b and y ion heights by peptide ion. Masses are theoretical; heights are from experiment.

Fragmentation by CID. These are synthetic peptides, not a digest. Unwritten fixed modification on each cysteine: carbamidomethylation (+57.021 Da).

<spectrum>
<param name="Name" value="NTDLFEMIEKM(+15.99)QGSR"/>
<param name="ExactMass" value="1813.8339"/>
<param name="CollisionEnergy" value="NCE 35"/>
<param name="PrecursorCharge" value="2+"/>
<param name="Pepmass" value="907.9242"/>
<mz_array>262.151 319.172 331.125 426.206 444.209 447.231 548.268 591.277 594.266 611.295 612.789 684.812 686.323 720.320 722.361 742.865 777.352 800.379 850.903 851.360 851.404 964.444 964.488 1093.487 1095.529 1221.582 1224.571 1368.617 1371.640 1484.724 1496.676 1553.697 1599.750 1640.729</mz_array>
<intensity_array>1 7 14 3 14 15 9 9 41 3 9 6 23 19 69 100 7 38 12 89 89 57 57 19 62 6 42 7 33 3 6 2 5 4</intensity_array>
<label>"y(2)" "y(3)" "b(3)" "y(7)^2" "b(4)" "y(4)" "y(9)^2" "b(5)" "y(5)" "b(10)^2" "y(10)^2" "b(11)^2" "y(11)^2" "b(6)" "y(6)" "y(12)^2" "b(13)^2" "y(13)^2" "y(14)^2" "b(7)" "y(7)" "b(8)" "y(8)" "b(9)" "y(9)" "b(10)" "y(10)" "b(11)" "y(11)" "y(12)" "b(12)" "b(13)" "y(13)" "b(14)"</label>
</spectrum>

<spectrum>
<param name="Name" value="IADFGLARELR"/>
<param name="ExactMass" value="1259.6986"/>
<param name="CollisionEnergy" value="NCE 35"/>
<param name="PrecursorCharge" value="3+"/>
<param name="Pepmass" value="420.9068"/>
<mz_array>175.119 185.128 287.177 288.203 300.155 322.696 379.238 407.748 447.224 481.283 487.259 504.245 538.796 574.315 617.329 644.384 688.366 814.489 973.510</mz_array>
<intensity_array>1 7 1 2 2 1 1 4 1 9 1 1 100 31 1 1 1 1 1</intensity_array>
<label>"y(1)" "b(2)" "y(4)^2" "y(2)" "b(3)" "y(5)^2" "y(6)^2" "y(7)^2" "b(4)" "y(8)^2" "b(9)^2" "b(5)" "y(9)^2" "y(10)^2" "b(6)" "y(5)" "b(7)" "y(7)" "b(9)"</label>
</spectrum>

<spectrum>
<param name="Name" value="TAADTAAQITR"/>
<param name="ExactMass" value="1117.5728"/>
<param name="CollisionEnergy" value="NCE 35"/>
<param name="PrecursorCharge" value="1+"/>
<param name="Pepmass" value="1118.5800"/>
<mz_array>359.156 389.251 460.204 517.309 531.241 588.346 602.278 659.383 730.337 760.431 843.421 875.458 944.468 946.495 1017.532</mz_array>
<intensity_array>1 1 1 1 1 1 1 3 2 100 2 4 1 1 1</intensity_array>
<label>"b(4)" "y(3)" "b(5)" "y(4)" "b(6)" "y(5)" "b(7)" "y(6)" "b(8)" "y(7)" "b(9)" "y(8)" "b(10)" "y(9)" "y(10)"</label>
</spectrum>

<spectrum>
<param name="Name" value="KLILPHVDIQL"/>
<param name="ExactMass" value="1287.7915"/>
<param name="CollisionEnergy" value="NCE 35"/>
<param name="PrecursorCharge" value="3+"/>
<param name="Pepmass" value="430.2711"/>
<mz_array>132.102 178.139 242.186 260.160 283.207 351.737 355.270 373.245 458.784 468.354 488.271 515.326 524.313 565.407 579.356 587.340 702.466 801.535 821.452 916.561 934.536 1029.646</mz_array>
<intensity_array>7 1 1 1 1 1 1 1 4 1 1 25 13 2 100 1 1 1 1 1 1 1</intensity_array>
<label>"y(1)" "b(3)^2" "b(2)" "y(2)" "b(5)^2" "b(6)^2" "b(3)" "y(3)" "b(8)^2" "b(4)" "y(4)" "b(9)^2" "y(9)^2" "b(5)" "b(10)^2" "y(5)" "b(6)" "b(7)" "y(7)" "b(8)" "y(8)" "b(9)"</label>
</spectrum>

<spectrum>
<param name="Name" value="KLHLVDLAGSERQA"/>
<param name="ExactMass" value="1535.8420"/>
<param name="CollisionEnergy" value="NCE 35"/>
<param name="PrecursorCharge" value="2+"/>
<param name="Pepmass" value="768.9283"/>
<mz_array>218.114 242.186 374.215 379.245 410.258 445.777 474.287 492.329 503.257 523.267 582.325 590.289 591.398 647.311 648.339 660.375 704.881 706.425 718.348 724.404 819.509 831.432 890.546 946.459 947.567 1034.599 1045.527 1158.611 1163.642 1295.670 1319.743 1408.754</mz_array>
<intensity_array>1 2 8 7 1 1 5 13 5 1 1 10 22 50 100 19 17 43 38 17 17 76 28 74 27 4 82 44 8 12 2 3</intensity_array>
<label>"y(2)" "b(2)" "y(3)" "b(3)" "b(7)^2" "b(8)^2" "b(9)^2" "b(4)" "y(4)" "y(10)^2" "b(11)^2" "y(5)" "b(5)" "y(6)" "y(12)^2" "b(12)^2" "y(13)^2" "b(6)" "y(7)" "b(13)^2" "b(7)" "y(8)" "b(8)" "y(9)" "b(9)" "b(10)" "y(10)" "y(11)" "b(11)" "y(12)" "b(12)" "y(13)"</label>
</spectrum>

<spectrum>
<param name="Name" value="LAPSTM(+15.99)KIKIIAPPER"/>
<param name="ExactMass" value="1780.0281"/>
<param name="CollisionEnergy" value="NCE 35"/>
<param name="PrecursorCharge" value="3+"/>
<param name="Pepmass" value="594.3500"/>
<mz_array>175.119 185.128 201.111 249.637 282.181 285.156 304.162 341.698 369.213 373.199 398.240 401.214 429.741 462.287 470.261 493.789 498.267 518.829 550.331 569.304 582.877 606.873 617.296 642.391 656.394 682.388 706.918 739.444 745.391 750.434 795.472 798.961 803.965 834.479 858.475 923.567 986.570 1036.651 1099.654 1283.776</mz_array>
<intensity_array>1 4 1 2 1 1 1 1 1 1 1 3 1 3 1 5 33 5 34 24 14 4 1 13 1 17 5 1 2 9 12 100 2 3 3 1 2 1 2 1</intensity_array>
<label>"y(1)" "b(2)" "y(3)^2" "y(4)^2" "b(3)" "y(5)^2" "y(2)" "y(6)^2" "b(4)" "b(7)^2" "y(7)^2" "y(3)" "b(8)^2" "y(8)^2" "b(5)" "b(9)^2" "y(4)" "y(9)^2" "b(10)^2" "y(5)" "y(10)^2" "b(11)^2" "b(6)" "b(12)^2" "y(11)^2" "y(6)" "y(12)^2" "b(14)^2" "b(7)" "y(13)^2" "y(7)" "y(14)^2" "b(15)^2" "y(15)^2" "b(8)" "y(8)" "b(9)" "y(9)" "b(10)" "b(12)"</label>
</spectrum>

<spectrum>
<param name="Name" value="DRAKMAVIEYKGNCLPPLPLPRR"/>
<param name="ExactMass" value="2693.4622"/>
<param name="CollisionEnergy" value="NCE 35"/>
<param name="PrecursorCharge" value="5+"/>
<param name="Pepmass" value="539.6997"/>
<mz_array>166.114 172.090 175.119 181.124 201.441 213.475 214.640 225.120 236.137 251.169 258.143 271.182 272.135 283.520 315.871 319.708 331.220 337.176 343.172 353.566 376.250 386.710 393.206 406.910 424.777 428.273 435.904 443.252 444.924 471.267 473.303 492.926 506.629 507.774 529.845 541.357 546.269 583.964 589.305 602.308 609.861 616.315 638.410 648.666 653.353 666.882 673.345 674.715 681.864 686.361 695.393 698.394 738.885 742.075 751.494 756.406 759.440 772.413 788.757 808.452 818.900 840.972 848.547 860.486 875.442 885.497 905.493 945.599 962.035 972.495 1011.570 1014.540 1077.564 1176.656 1177.603 1182.632 1218.714 1305.698 1362.720</mz_array>
<intensity_array>1 1 9 1 2 2 1 5 1 1 1 8 3 1 11 8 1 5 2 1 3 10 3 4 14 12 2 11 2 15 100 4 13 7 12 1 9 10 7 13 9 9 24 7 7 8 11 14 6 15 33 10 3 4 1 2 7 9 1 1 5 8 2 1 9 2 4 1 1 1 1 1 1 1 1 1 1 1 1</intensity_array>
<label>"y(2)^2" "b(3)^2" "y(1)" "y(4)^3" "b(5)^3" "y(5)^3" "y(3)^2" "b(6)^3" "b(4)^2" "y(6)^3" "b(7)^3" "y(4)^2" "b(2)" "y(7)^3" "y(8)^3" "y(5)^2" "y(2)" "b(6)^2" "b(3)" "y(9)^3" "y(6)^2" "b(7)^2" "b(10)^3" "y(10)^3" "y(7)^2" "y(3)" "b(11)^3" "b(8)^2" "y(11)^3" "b(4)" "y(8)^2" "b(13)^3" "y(13)^3" "b(9)^2" "y(9)^2" "y(4)" "b(14)^3" "b(15)^3" "b(10)^2" "b(5)" "y(10)^2" "b(16)^3" "y(5)" "b(17)^3" "b(11)^2" "y(11)^2" "b(6)" "y(17)^3" "b(12)^2" "b(18)^3" "y(12)^2" "y(18)^3" "b(13)^2" "y(19)^3" "y(6)" "b(20)^3" "y(13)^2" "b(7)" "b(21)^3" "y(21)^3" "b(14)^2" "y(14)^2" "y(7)" "y(22)^3" "b(15)^2" "b(8)" "y(15)^2" "y(8)" "y(16)^2" "b(17)^2" "y(17)^2" "b(9)" "b(19)^2" "y(20)^2" "b(10)" "b(21)^2" "y(10)" "b(11)" "b(12)"</label>
</spectrum>

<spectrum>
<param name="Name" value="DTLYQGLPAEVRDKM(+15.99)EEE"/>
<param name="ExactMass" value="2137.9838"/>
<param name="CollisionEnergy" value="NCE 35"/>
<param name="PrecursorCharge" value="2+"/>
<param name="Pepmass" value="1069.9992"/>
<mz_array>330.166 406.146 493.229 553.181 621.288 626.280 672.351 674.806 678.309 681.276 731.348 759.859 791.393 793.912 796.303 823.888 867.430 888.446 905.420 931.951 952.404 959.483 961.962 996.473 1012.486 1051.472 1088.526 1180.515 1187.594 1251.552 1343.695 1348.605 1458.722 1461.689 1518.710 1586.817 1646.769 1733.853 1809.832 1862.895 1922.916</mz_array>
<intensity_array>1 1 3 2 2 1 1 3 8 5 1 4 13 1 4 5 3 3 13 9 11 1 8 18 34 25 2 5 2 3 4 100 10 5 17 9 3 1 1 1 1</intensity_array>
<label>"b(3)" "y(3)" "b(4)" "y(4)" "b(5)" "y(10)^2" "b(12)^2" "y(11)^2" "b(6)" "y(5)" "y(12)^2" "y(13)^2" "b(7)" "b(14)^2" "y(6)" "y(14)^2" "b(15)^2" "b(8)" "y(15)^2" "b(16)^2" "y(7)" "b(9)" "y(16)^2" "b(17)^2" "y(17)^2" "y(8)" "b(10)" "y(9)" "b(11)" "y(10)" "b(12)" "y(11)" "b(13)" "y(12)" "y(13)" "b(14)" "y(14)" "b(15)" "y(15)" "b(16)" "y(16)"</label>
</spectrum>

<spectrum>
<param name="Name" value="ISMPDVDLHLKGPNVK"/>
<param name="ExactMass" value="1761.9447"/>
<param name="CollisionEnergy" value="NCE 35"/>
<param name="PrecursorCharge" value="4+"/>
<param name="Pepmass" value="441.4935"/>
<mz_array>147.113 180.616 201.123 214.803 229.142 246.181 252.497 257.653 298.184 321.700 332.164 335.878 360.224 374.221 378.242 407.243 417.225 429.217 446.772 468.583 477.937 503.314 504.745 506.598 514.298 521.617 544.244 550.628 560.827 561.287 610.362 625.334 642.393 643.312 667.875 702.371 716.401 755.477 758.339 759.393 871.423</mz_array>
<intensity_array>1 1 6 1 1 1 1 1 1 1 1 8 1 1 1 11 1 1 1 1 100 5 1 1 1 81 5 15 8 8 1 1 1 1 2 1 27 1 1 1 1</intensity_array>
<label>"y(1)" "y(3)^2" "b(2)" "y(6)^3" "y(4)^2" "y(2)" "y(7)^3" "y(5)^2" "y(8)^3" "y(6)^2" "b(3)" "y(9)^3" "y(3)" "y(10)^3" "y(7)^2" "y(11)^3" "b(11)^3" "b(4)" "y(8)^2" "b(13)^3" "y(13)^3" "y(9)^2" "b(9)^2" "b(14)^3" "y(5)" "y(14)^3" "b(5)" "y(15)^3" "y(10)^2" "b(10)^2" "y(11)^2" "b(11)^2" "y(6)" "b(6)" "y(12)^2" "b(13)^2" "y(13)^2" "y(7)" "b(7)" "b(14)^2" "b(8)"</label>
</spectrum>

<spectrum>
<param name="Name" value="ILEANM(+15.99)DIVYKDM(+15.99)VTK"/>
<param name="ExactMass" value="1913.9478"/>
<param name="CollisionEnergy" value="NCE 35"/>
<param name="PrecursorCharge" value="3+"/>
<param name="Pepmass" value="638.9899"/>
<mz_array>227.175 248.160 305.149 347.229 356.218 369.197 427.255 450.728 494.264 500.263 541.298 556.805 609.291 614.318 687.836 688.333 711.353 737.386 744.857 780.376 784.870 803.360 834.405 844.897 884.928 900.450 901.439 916.444 999.518 1015.513 1112.602 1178.576</mz_array>
<intensity_array>6 1 1 1 2 1 1 1 1 2 1 1 1 1 1 1 1 1 7 19 1 1 1 100 1 1 11 1 1 1 1 1</intensity_array>
<label>"b(2)" "y(2)" "y(5)^2" "y(3)" "b(3)" "y(6)^2" "b(4)" "y(7)^2" "y(4)" "y(8)^2" "b(5)" "y(9)^2" "y(5)" "y(10)^2" "y(11)^2" "b(6)" "b(12)^2" "y(6)" "y(12)^2" "y(13)^2" "b(13)^2" "b(7)" "b(14)^2" "y(14)^2" "b(15)^2" "y(7)" "y(15)^2" "b(8)" "y(8)" "b(9)" "y(9)" "b(10)"</label>
</spectrum>